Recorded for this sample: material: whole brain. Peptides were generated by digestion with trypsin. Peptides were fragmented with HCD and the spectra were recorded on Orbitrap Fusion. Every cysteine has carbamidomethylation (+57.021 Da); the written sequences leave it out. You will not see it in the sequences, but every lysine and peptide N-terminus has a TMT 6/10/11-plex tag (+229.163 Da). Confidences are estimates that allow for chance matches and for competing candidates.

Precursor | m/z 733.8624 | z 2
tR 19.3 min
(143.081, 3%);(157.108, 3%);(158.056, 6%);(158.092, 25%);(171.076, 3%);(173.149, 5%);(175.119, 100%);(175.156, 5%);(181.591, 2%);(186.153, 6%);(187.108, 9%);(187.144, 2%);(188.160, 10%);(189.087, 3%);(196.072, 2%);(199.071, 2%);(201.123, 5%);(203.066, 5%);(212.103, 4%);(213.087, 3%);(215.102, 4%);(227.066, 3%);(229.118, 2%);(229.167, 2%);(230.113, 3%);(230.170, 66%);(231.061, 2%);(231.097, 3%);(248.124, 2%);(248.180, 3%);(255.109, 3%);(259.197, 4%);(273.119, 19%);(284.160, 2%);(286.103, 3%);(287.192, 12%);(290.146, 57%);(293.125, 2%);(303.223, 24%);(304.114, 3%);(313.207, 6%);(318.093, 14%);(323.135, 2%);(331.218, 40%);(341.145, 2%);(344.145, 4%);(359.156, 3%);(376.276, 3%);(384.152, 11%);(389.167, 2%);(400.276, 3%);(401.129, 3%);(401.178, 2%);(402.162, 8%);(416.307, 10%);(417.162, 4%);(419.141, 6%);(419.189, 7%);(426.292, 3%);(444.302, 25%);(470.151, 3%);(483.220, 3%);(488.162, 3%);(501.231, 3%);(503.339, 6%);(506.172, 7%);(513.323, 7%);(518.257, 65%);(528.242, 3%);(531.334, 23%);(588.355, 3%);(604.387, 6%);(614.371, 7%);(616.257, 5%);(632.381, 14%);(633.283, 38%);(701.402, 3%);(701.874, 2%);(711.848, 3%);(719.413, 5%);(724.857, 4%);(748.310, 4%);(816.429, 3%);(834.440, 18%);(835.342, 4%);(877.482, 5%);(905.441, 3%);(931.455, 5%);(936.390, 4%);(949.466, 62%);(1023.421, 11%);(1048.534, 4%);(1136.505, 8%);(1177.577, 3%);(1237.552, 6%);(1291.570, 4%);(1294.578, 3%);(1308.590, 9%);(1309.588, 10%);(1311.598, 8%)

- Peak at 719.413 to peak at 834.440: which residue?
  Peak-to-peak difference 115.027; matches aspartate (D), residue mass 115.027.

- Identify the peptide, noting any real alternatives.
  TLSTSDDVEDR (0.99)

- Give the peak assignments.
  175.12 [y1 +R], 290.15 [y2 +D], 419.19 [y3 +E], 518.26 [y4 +V], 633.28 [y5 +D], 748.31 [y6 +D], 835.34 [y7 +S], 936.39 [y8 +T], 1023.42 [y9 +S], 1136.51 [y10 +L], 331.22 [b1 +T], 444.30 [b2 +L], 531.33 [b3 +S], 632.38 [b4 +T], 719.41 [b5 +S], 834.44 [b6 +D], 949.47 [b7 +D], 1048.53 [b8 +V], 1177.58 [b9 +E], 157.11 [y1-H2O], 158.09 [y1-NH3], 273.12 [y2-NH3], 401.18 [y3-H2O], 402.16 [y3-NH3], 501.23 [y4-NH3], 616.26 [y5-NH3], 426.29 [b2-H2O], 513.32 [b3-H2O], 614.37 [b4-H2O], 701.40 [b5-H2O], 816.43 [b6-H2O], 931.46 [b7-H2O], 303.22 [a1], 416.31 [a2], 503.34 [a3], 604.39 [a4], 724.86 [prec-H2O++], 171.08 [int ST-H2O], 187.11 [int DV-CO], 189.09 [int ST], 201.12 [int LS], 203.07 [int SD], 215.10 [int DV], 229.12 [int VE], 231.06 [int DD], 286.10 [int TSD-H2O], 304.11 [int TSD], 318.09 [int SDD], 344.15 [int DVE], 417.16 [int SDDV], 419.14 [int TSDD], 230.17 [intact tag]

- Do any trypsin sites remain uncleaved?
  It has none.

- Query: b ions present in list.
  b1, b2, b3, b4, b5, b6, b7, b8 and b9.

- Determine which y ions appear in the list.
  y1, y2, y3, y4, y5, y6, y7, y8, y9 and y10.